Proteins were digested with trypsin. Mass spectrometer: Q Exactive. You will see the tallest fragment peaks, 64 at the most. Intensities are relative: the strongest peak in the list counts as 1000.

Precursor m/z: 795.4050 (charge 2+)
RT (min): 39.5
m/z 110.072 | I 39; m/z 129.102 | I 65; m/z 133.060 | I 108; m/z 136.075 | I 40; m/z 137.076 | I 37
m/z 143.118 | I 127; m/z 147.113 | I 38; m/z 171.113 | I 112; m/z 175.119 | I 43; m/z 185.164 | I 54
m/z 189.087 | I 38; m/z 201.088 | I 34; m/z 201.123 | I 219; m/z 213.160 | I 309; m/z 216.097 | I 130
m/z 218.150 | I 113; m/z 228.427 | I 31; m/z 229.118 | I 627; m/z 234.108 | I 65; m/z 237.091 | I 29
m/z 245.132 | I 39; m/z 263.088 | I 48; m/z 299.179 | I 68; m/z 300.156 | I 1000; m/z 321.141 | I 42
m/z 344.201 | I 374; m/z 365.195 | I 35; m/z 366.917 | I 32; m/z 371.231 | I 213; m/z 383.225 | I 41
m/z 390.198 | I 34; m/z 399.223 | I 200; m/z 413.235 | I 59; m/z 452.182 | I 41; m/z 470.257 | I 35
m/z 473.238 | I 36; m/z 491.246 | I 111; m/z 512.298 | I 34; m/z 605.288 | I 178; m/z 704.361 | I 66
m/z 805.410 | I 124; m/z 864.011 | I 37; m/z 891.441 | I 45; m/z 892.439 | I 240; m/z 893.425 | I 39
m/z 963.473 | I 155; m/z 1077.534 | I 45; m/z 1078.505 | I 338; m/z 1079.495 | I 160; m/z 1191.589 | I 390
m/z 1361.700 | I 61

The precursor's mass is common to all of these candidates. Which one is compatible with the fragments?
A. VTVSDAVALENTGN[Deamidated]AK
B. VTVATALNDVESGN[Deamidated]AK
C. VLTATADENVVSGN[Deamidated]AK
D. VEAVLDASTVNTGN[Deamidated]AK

D, which is VEAVLDASTVNTGN[Deamidated]AK. Number of matched b and y ions: 6 for A, 5 for B, 4 for C and 15 for D.

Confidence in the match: confident
Explained peaks: y(1)-H2O (129.102) | int(AV-CO) (143.118) | y(1) (147.113) | int(AV) (171.113) | int(VL-CO) (185.164) | int(ST) (189.087) | int(EA) (201.088) | a(2) (201.123) | int(VL) (213.160) | int(NT) (216.097) | y(2) (218.150) | b(2) (229.118) | b(3) (300.156) | a(4) (371.231) | y(4) (390.198) | b(4) (399.223) | y(5)-H2O (473.238) | y(5) (491.246) | y(6) (605.288) | y(7) (704.361) | y(8) (805.410) | y(9) (892.439) | y(10) (963.473) | y(11) (1078.505) | y(12) (1191.589) | y(14) (1361.700)